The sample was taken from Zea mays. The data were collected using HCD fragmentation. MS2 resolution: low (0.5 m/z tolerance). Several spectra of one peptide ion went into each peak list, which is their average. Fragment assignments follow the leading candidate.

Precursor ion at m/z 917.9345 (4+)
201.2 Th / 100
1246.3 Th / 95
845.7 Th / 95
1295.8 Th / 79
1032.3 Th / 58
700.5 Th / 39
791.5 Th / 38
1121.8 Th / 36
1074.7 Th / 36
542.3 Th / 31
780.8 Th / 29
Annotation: 1295.8 [y11] | 780.8 [b14 2+] | 845.7 [b15 2+]
Interpretation: NIEIAVMTHEDGLHELEEAEIDEYVAEIEAEK
Est. probability: 60%
Alternative assignments: n/a